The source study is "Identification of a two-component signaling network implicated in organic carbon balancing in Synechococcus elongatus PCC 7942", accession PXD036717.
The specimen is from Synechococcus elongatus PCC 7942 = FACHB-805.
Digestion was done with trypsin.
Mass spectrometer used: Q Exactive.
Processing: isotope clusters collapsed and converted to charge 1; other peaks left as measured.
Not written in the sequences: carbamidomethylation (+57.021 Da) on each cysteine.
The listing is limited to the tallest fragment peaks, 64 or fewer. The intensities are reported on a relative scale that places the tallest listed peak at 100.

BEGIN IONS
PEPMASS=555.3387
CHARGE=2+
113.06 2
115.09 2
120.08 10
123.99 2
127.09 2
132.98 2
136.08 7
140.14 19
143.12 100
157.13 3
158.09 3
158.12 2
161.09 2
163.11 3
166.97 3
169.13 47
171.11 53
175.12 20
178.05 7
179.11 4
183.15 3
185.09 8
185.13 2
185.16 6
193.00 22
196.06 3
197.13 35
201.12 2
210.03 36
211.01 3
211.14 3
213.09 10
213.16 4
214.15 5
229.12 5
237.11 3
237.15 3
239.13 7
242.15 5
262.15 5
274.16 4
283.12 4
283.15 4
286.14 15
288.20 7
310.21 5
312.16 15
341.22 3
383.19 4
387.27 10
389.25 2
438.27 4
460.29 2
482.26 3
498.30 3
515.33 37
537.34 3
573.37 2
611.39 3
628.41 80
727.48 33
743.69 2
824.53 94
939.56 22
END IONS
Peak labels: y1 175.12, y2 288.20, y3 387.27, y4 515.33, y5 628.41, y6 727.48, y7 824.53, y8 939.56, b2 171.11, b3 286.14, b4 383.19, b5 482.26, y1-NH3 158.09, y4-NH3 498.30, y5-NH3 611.39, a2 143.12, internal-PV-CO 169.13, internal-DP-CO 185.09, internal-VI-CO 185.16, internal-PV 197.13, internal-LD-CO 201.12, internal-DP 213.09, internal-VI 213.16, internal-IQ-CO 214.15, internal-LD 229.12, internal-IQ 242.15, internal-PVI 310.21, internal-DPV 312.16, internal-VIQ 341.22, internal-PVIQ 438.27, internal-PVIQV 537.34
Top candidate: GLDPVIQVLR [almost certain, 99%]
Mods: none | Calculated monoisotopic mass: 1108.6604 Da | Precursor mass error: +2.2 ppm | Intensity explained: 78% | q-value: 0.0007 | Organism: Synechococcus elongatus | Order not fixed by the main ion series: G1-L2